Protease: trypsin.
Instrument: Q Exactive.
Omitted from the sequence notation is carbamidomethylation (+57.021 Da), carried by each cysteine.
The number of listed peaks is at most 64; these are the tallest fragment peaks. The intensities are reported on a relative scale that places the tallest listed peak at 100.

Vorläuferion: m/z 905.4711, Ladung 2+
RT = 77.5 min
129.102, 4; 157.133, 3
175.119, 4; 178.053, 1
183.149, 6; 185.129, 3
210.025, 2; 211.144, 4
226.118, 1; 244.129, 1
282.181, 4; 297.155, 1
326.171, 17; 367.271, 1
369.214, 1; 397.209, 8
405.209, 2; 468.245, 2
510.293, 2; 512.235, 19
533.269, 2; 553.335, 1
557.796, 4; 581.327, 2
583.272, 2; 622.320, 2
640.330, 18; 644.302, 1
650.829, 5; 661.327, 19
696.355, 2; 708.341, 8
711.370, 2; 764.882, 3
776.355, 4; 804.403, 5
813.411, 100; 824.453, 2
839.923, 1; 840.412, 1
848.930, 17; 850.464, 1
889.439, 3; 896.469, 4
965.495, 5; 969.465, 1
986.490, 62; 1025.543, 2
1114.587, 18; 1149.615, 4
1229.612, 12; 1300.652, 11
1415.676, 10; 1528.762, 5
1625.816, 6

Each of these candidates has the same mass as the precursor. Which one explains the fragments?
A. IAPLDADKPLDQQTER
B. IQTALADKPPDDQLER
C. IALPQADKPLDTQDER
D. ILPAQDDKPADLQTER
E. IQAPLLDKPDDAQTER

Candidate A. b and y ions matched to peaks: 26 for A, 3 for B, 8 for C, 7 for D and 5 for E.

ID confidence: 99%
Annotation: a2+ = 157.133 | y1+ = 175.119 | PL-CO internal = 183.149 | b2+ = 185.129 | PL internal = 211.144 | DK internal = 244.129 | b3+ = 282.181 | PLD internal = 326.171 | APLD internal = 397.209 | y3+ = 405.209 | b5+ = 510.293 | PLDAD internal = 512.235 | y4+ = 533.269 | a6+ = 553.335 | y9++ = 557.796 | b6+ = 581.327 | PLDADK internal = 640.330 | y5-NH3+ = 644.302 | y11++ = 650.829 | y5+ = 661.327 | b7+ = 696.355 | y12++ = 708.341 | y13++ = 764.882 | y6+ = 776.355 | y14-H2O++ = 804.403 | y14++ = 813.411 | b8+ = 824.453 | y15-H2O++ = 839.923 | y15-NH3++ = 840.412 | y15++ = 848.930 | y7+ = 889.439 | parent-H2O++ = 896.469 | y8-NH3+ = 969.465 | y8+ = 986.490 | y9+ = 1114.587 | b11+ = 1149.615 | y10+ = 1229.612 | y11+ = 1300.652 | y12+ = 1415.676 | y13+ = 1528.762 | y14+ = 1625.816